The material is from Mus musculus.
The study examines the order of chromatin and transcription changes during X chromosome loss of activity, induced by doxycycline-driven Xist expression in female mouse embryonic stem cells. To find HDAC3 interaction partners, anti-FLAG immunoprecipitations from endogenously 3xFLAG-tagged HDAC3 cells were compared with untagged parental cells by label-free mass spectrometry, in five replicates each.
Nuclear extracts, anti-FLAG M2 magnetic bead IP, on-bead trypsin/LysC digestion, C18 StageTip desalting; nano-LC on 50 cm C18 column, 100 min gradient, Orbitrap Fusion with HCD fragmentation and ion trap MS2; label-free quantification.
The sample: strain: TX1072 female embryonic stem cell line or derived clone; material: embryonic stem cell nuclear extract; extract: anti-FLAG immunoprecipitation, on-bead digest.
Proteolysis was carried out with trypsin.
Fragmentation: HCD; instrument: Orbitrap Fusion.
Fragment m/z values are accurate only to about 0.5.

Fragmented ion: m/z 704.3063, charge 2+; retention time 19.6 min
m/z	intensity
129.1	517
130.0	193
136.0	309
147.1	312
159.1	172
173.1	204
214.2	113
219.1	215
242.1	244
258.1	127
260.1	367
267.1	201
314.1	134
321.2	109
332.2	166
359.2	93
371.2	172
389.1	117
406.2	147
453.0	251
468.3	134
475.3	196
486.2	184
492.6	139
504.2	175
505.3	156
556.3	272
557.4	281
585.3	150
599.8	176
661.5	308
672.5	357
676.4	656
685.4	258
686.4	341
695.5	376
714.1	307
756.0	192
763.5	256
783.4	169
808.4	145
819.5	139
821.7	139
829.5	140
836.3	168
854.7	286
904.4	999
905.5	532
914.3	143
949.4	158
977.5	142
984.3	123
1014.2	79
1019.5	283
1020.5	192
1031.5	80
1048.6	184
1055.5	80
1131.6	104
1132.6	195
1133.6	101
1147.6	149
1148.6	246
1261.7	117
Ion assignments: y_1 = 147.1, y_3 = 406.2, y_4 = 505.3, y_8 = 904.4, y_9 = 1019.5, y_10 = 1148.6, b_2 = 173.1, b_3 = 260.1, b_4 = 389.1, b_5 = 504.2, y_1-H2O = 129.1, y_2-NH3 = 258.1, b_3-H2O = 242.1, b_4-H2O = 371.2, b_5-H2O = 486.2, p-H2O^2 = 695.5, y_8 13C = 905.5, y_9 13C = 1020.5
Interpretation: DGSEDPSTNVMQK, firm
Formula: C55H90N16O25S
Mass error: -0.2 ppm
Share of listed intensity explained: 38%
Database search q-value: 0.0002
Protein match: Nonsense-mediated mRNA decay factor SMG9 (Smg9, Q9DB90)
Position in protein: 51-63
Neutral mass: 1406.598 Da